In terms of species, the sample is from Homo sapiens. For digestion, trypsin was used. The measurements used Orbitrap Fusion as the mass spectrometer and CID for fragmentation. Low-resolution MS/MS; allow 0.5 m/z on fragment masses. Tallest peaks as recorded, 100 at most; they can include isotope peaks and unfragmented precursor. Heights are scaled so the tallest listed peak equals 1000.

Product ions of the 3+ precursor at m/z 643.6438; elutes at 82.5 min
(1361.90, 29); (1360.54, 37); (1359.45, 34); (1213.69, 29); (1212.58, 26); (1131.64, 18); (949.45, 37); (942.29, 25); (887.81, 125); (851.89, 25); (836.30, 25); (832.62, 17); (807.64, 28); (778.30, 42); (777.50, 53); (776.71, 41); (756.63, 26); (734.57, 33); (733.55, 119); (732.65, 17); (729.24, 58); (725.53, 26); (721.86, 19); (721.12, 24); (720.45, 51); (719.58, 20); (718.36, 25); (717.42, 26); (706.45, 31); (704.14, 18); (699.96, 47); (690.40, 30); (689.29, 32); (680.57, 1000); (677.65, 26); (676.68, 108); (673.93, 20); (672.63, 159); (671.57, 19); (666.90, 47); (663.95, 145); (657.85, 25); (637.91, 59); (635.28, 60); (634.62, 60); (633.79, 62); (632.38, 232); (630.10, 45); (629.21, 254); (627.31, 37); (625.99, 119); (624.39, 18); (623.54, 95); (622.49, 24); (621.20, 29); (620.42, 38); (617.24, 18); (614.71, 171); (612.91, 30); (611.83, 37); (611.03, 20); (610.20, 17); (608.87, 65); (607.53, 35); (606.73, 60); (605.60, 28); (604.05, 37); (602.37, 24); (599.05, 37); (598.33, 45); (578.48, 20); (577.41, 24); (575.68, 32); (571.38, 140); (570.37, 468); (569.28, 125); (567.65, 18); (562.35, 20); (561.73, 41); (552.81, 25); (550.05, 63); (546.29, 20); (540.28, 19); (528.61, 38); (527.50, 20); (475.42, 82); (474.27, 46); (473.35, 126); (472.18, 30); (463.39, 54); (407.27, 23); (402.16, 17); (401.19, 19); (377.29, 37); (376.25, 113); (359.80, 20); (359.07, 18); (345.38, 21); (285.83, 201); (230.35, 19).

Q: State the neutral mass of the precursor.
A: A neutral mass of 1927.910 Da follows from (m/z − 1.00728) × 3.

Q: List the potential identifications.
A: {"[TMT6plex]-TPSC[Methylthio]GDIC[Methylthio]NFPPK[TMT6plex]": "secure"}

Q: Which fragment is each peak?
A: 376.25 -> y1 +K[TMT6plex] | 473.35 -> y2 +P | 570.37 -> y3 +P | 285.83 -> y3++ | 717.42 -> y4 +F | 836.30 -> b6 | 949.45 -> b7 +I | 475.42 -> b7++ | 1212.58 -> b9 +C[Methylthio]N | 1359.45 -> b10 +F | 680.57 -> b10++ | 377.29 -> y1 M+1 | 474.27 -> y2 M+1 | 571.38 -> y3 M+1

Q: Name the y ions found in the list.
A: y1, y2, y3 and y4.

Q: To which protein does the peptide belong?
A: C4b-binding protein alpha chain (C4BPA, P04003), residues 419 to 431.